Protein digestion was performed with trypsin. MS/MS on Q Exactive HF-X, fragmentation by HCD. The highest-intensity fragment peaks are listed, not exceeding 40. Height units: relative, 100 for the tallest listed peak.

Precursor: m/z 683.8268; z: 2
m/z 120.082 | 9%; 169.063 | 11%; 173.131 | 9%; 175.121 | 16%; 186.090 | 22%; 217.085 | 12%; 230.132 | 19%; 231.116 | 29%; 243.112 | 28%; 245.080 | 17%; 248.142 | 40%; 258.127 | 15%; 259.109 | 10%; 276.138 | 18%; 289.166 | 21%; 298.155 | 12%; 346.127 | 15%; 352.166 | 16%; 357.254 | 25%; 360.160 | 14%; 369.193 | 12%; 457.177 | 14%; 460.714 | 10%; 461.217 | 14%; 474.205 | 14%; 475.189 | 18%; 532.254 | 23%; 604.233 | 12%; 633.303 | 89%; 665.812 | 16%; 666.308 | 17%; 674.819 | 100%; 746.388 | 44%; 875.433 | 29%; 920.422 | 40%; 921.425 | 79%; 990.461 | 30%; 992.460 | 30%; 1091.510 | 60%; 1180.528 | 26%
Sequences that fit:
* QFTN[Deamidated]EITNENR (firm, 99%)
Modified residues: deamidation on N4
Molecular formula: C56H87N17O23
Error: +16.8 ppm
Bonds covered: 8 of 10
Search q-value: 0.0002
Measured neutral mass: 1365.639 Da
Order taken from the database: Q1-F2, N8-E9
Annotated peaks: {"y1": 175.121, "y2": 289.166, "y4": 532.254, "y5": 633.303, "y6": 746.388, "y7": 875.433, "y8": 990.461, "y9": 1091.510, "b2": 276.138, "b2-H2O": 258.127, "b2-NH3": 259.109, "b3-NH3": 360.160, "b4-H2O": 474.205, "b4-NH3": 475.189, "b5-NH3": 604.233, "a2": 248.142, "precursor-H2O^2+": 674.819, "int. TN[Deamidated]": 217.085, "int. N[Deamidated]E": 245.080, "int. TN[Deamidated]E": 346.127, "F immonium": 120.082}